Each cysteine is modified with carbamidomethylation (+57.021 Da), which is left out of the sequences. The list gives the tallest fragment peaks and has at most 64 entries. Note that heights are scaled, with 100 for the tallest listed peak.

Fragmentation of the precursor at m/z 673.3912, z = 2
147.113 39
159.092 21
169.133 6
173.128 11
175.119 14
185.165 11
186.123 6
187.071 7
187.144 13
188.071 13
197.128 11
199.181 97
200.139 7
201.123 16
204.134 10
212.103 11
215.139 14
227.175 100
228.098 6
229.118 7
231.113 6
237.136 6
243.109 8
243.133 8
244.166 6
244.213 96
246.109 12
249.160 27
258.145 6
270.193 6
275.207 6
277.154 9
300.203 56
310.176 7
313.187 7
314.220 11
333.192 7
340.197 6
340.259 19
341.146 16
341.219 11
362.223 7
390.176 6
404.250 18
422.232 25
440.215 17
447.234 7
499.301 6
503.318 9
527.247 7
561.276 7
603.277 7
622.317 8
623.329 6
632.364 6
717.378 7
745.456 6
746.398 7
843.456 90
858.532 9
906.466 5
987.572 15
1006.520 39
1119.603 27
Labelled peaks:
- y1, 147.113
- y2, 204.134
- y4, 404.250
- y6, 632.364
- y7, 746.398
- y8^2, 422.232
- y9, 1006.520
- y10, 1119.603
- b2, 227.175
- b3, 340.259
- b4, 503.318
- b7, 843.456
- y2-H2O, 186.123
- a2, 199.181
- int(SI-CO), 173.128
- int(SI), 201.123
- int(PN), 212.103
- int(EV), 229.118
- int(IY-CO), 249.160
- int(SIG), 258.145
- int(IY), 277.154
- int(PNE), 341.146
- int(PNEV), 440.215
- int(PNEVS), 527.247
Leading candidate: LIIYPNEVSIGK
ID confidence: 0.99
Calculated mass: 1344.7653 Da; Precursor error: +1.9 ppm; Explained intensity: 56%; Bond coverage: 9 of 11; From protein: Dedicator of cytokinesis protein (EHI_017610, C4M3G6); Location: 548-559; Taxon: Entamoeba histolytica

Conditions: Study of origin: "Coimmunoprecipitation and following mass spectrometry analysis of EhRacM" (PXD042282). Organism of origin: Entamoeba histolytica HM-1:IMSS. Conditions of this sample: strain: HM-1:IMSS; material: trophozoites; genotype: empty vector (pEhEx-HA mock); treatment: DSP crosslinking; medium: BIS medium; extract: anti-HA co-immunoprecipitation eluate. The peptides come from proteins digested with trypsin. Tandem mass spectra were obtained on Orbitrap Fusion Lumos.